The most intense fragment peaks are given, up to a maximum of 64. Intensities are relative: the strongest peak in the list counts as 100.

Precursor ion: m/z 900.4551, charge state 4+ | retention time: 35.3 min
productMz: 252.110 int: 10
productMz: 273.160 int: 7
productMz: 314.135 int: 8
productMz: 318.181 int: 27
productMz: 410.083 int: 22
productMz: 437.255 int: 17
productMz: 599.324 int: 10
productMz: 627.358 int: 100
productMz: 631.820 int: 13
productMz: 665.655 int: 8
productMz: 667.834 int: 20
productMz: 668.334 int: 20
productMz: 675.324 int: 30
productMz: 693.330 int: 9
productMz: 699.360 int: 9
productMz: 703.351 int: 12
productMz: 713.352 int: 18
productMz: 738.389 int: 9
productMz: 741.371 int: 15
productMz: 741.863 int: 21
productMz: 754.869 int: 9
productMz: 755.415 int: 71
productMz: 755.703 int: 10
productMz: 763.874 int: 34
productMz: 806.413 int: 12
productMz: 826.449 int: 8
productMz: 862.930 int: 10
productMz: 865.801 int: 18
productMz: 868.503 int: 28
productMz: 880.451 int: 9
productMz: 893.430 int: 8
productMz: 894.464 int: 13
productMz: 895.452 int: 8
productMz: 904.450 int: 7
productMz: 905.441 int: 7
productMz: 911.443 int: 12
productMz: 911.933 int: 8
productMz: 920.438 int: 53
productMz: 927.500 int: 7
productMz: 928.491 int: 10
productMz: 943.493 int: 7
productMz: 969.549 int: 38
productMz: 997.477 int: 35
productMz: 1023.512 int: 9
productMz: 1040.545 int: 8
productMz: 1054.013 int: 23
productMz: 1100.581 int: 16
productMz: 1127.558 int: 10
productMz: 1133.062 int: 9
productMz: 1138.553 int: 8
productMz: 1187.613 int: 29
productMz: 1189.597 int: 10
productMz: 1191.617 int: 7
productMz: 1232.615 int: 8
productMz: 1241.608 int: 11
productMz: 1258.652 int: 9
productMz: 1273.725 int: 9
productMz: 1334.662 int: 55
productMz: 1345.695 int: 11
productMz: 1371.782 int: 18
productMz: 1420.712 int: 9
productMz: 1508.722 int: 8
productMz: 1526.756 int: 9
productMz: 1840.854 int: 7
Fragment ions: 627.358 [y6], 755.415 [y7 +Q], 868.503 [y8 +L], 969.549 [y9 +T], 1100.581 [y10 +M], 1187.613 [y11 +S], 1258.652 [y12 +A], 1345.695 [y13 +S], 880.451 [y17 2+], 252.110 [b2 +HN], 693.330 [b6], 806.413 [b7 +I], 943.493 [b8 +H], 631.820 [b11 2+ +TFA], 713.352 [b12 2+ +Y], 1526.756 [b13 +T], 763.874 [b13 2+], 862.930 [b15 2+ +PT], 920.438 [b16 2+ +D], 997.477 [b18 2+ +PG], 1054.013 [b19 2+ +L], 1127.558 [b20 2+ +F], 738.389 [y7-NH3], 1241.608 [y12-NH3], 675.324 [b6-H2O], 1508.722 [b13-H2O], 754.869 [b13-H2O 2+], 911.443 [b16-H2O 2+], 911.933 [b16-NH3 2+], 314.135 [PTD internal], 318.181 [GLF internal]
Best match: HNLVNDIHTFAYTPTDPGLFSASMTLQPANAVR, 0.90
Mods: none; Error: +6.6 ppm; Matched intensity: 62%; Backbone bonds with an ion: 19 of 32; Taxon: Myxococcus xanthus; Measured neutral mass: 3597.791 Da; Order not shown by the fragments: H1-N2, L3-D6, T9-A11, P14-T15, P17-G18, P28-R33

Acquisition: The sample was obtained from Myxococcus xanthus. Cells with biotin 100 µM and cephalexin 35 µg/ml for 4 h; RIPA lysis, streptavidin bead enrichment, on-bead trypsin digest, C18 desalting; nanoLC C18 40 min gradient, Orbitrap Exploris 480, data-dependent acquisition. Protein cleavage by trypsin. Fragment spectra were generated by HCD and measured on Orbitrap Exploris 480.